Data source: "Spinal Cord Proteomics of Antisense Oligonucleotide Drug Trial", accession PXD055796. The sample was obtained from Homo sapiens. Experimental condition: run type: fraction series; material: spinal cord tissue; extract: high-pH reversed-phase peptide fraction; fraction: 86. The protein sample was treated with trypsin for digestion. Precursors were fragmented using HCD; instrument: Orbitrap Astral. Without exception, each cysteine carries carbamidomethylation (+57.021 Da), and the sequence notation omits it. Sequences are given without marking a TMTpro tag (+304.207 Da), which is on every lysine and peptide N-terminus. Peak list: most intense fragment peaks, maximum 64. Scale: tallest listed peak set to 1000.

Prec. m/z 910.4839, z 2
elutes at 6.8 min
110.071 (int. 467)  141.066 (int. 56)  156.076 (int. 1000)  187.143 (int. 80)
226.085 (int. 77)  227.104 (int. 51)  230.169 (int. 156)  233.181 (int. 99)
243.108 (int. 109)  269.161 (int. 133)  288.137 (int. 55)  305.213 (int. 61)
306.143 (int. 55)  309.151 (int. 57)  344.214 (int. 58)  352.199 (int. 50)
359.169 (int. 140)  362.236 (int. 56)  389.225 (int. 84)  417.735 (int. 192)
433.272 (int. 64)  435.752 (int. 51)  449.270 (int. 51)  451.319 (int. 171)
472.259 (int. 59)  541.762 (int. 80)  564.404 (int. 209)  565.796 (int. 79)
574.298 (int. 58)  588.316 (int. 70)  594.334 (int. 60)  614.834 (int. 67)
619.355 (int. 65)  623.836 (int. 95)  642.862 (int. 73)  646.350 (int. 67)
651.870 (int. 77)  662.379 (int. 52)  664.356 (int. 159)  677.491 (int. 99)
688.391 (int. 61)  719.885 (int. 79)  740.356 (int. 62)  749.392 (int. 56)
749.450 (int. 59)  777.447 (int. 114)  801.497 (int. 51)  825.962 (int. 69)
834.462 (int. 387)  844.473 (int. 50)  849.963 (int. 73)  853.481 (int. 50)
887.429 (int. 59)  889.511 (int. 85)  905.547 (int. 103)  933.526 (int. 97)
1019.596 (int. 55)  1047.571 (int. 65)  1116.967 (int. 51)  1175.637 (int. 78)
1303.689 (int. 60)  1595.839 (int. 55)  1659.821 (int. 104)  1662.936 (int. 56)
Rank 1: GSTNLGVNQAGFTLH
Confidence: high, 99%
Modified residues: only the fixed ones
Molecular formula: C73[13C]7H127N21[15N]2O25
Monoisotopic mass: 1818.9549 Da
Precursor mass error: -0.9 ppm
Share of listed intensity explained: 47%
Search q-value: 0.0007
Protein match: Alpha-adducin (ADD1, P35611)
Organism: Homo sapiens
Termini: one end was not made by the enzyme
Fragment matches:
110.071 (int. 467) [imm H]  141.066 (int. 56) [none]  156.076 (int. 1000) [y1]  187.143 (int. 80) [none]
226.085 (int. 77) [none]  227.104 (int. 51) [none]  230.169 (int. 156) [none]  233.181 (int. 99) [none]
243.108 (int. 109) [int NQ]  269.161 (int. 133) [y2]  288.137 (int. 55) [none]  305.213 (int. 61) [intact tag]
306.143 (int. 55) [int GFT]  309.151 (int. 57) [none]  344.214 (int. 58) [none]  352.199 (int. 50) [y3-H2O]
359.169 (int. 140) [none]  362.236 (int. 56) [b1]  389.225 (int. 84) [none]  417.735 (int. 192) [none]
433.272 (int. 64) [none]  435.752 (int. 51) [none]  449.270 (int. 51) [b2]  451.319 (int. 171) [none]
472.259 (int. 59) [none]  541.762 (int. 80) [none]  564.404 (int. 209) [none]  565.796 (int. 79) [none]
574.298 (int. 58) [y5]  588.316 (int. 70) [none]  594.334 (int. 60) [none]  614.834 (int. 67) [none]
619.355 (int. 65) [none]  623.836 (int. 95) [none]  642.862 (int. 73) [none]  646.350 (int. 67) [b4-H2O]
651.870 (int. 77) [none]  662.379 (int. 52) [none]  664.356 (int. 159) [b4]  677.491 (int. 99) [none]
688.391 (int. 61) [none]  719.885 (int. 79) [none]  740.356 (int. 62) [none]  749.392 (int. 56) [none]
749.450 (int. 59) [a5]  777.447 (int. 114) [b5]  801.497 (int. 51) [none]  825.962 (int. 69) [none]
834.462 (int. 387) [b6]  844.473 (int. 50) [none]  849.963 (int. 73) [none]  853.481 (int. 50) [none]
887.429 (int. 59) [y8]  889.511 (int. 85) [none]  905.547 (int. 103) [none]  933.526 (int. 97) [b7]
1019.596 (int. 55) [none]  1047.571 (int. 65) [b8]  1116.967 (int. 51) [none]  1175.637 (int. 78) [b9]
1303.689 (int. 60) [b11]  1595.839 (int. 55) [none]  1659.821 (int. 104) [none]  1662.936 (int. 56) [none]